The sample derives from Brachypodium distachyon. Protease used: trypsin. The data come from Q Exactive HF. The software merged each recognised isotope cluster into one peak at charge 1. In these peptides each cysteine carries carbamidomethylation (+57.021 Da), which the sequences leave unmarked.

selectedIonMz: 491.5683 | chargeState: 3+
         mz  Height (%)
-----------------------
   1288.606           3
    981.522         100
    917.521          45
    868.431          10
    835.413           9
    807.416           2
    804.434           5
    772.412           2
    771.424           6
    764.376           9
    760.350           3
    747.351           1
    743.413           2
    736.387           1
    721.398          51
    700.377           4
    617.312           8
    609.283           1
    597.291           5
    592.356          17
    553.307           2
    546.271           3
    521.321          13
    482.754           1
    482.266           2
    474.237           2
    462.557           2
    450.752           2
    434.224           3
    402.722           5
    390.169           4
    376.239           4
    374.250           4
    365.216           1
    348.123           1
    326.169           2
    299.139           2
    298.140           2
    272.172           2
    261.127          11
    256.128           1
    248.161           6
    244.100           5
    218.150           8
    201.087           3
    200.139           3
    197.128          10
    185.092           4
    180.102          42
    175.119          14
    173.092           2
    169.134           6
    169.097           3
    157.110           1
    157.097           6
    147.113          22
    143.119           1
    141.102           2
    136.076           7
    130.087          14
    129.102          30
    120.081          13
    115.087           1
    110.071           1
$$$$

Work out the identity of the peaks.
147.113 (y1); 248.161 (y2); 434.224 (y4); 597.291 (y5); 760.350 (y6); 609.283 (y10++); 1288.606 (y11); 462.557 (y12+++); 185.092 (b2); 256.128 (b3); 129.102 (y1-H2O); 130.087 (y1-NH3); 180.102 (y3-H2O++); 157.097 (a2); 298.140 (internal PAE); 136.076 (Imm-Y)

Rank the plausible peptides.
SPAEAEKYYGETK
Confidence: very strong, 99%